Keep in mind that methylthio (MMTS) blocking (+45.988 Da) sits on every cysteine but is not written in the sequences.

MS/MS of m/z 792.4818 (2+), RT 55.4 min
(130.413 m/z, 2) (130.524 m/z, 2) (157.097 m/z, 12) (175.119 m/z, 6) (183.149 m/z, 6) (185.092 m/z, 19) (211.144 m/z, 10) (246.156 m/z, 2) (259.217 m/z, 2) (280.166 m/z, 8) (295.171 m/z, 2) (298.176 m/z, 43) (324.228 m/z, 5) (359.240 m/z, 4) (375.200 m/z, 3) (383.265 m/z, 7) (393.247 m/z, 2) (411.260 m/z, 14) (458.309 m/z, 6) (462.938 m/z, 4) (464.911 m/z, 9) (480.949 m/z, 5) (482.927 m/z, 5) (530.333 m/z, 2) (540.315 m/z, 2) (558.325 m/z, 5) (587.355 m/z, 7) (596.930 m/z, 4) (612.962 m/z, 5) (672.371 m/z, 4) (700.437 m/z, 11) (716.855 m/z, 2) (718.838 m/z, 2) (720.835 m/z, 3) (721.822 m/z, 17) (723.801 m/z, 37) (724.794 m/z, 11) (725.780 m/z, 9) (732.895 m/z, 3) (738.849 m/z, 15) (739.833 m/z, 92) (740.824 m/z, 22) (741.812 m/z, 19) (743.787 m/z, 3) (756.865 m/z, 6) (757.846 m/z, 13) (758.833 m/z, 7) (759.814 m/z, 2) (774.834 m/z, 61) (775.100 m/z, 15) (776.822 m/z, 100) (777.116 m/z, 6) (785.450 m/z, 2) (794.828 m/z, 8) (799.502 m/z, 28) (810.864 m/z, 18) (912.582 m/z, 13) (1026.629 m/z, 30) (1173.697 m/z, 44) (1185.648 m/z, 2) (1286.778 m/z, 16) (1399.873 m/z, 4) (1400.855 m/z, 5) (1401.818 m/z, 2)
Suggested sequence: SPLLFNIVLEVLAR
Chance of being right: 0.99
PTMs: none; Calculated mass: 1582.9447 Da; Error: +2.8 ppm; Precursor neutral mass: 1582.949 Da; Cleavage: one end was not made by the enzyme
Fragment annotation:
  157.097 a2
  175.119 y1
  185.092 b2
  246.156 y2
  280.166 b3-H2O
  298.176 b3
  324.228 PLL internal
  359.240 y3
  375.200 LFN internal
  383.265 a4
  393.247 b4-H2O
  411.260 b4
  458.309 y4
  530.333 a5
  540.315 b5-H2O
  558.325 b5
  587.355 y5
  672.371 b6
  700.437 y6
  785.450 b7
  799.502 y7
  912.582 y8
  1026.629 y9
  1173.697 y10
  1286.778 y11
  1399.873 y12

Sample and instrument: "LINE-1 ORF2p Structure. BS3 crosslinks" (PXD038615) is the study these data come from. The sample was prepared from Homo sapiens. Purified recombinant human LINE-1 ORF2p was cross-linked with the reagent BS3 to obtain distance restraints for structural modelling. Full-length ORF2p was cross-linked at different BS3 amounts or times. Recorded for this sample: material: purified full-length ORF2p protein; treatment: BS3 cross-linker. The peptides result from digestion with trypsin. Setup: Orbitrap Exploris 480, HCD.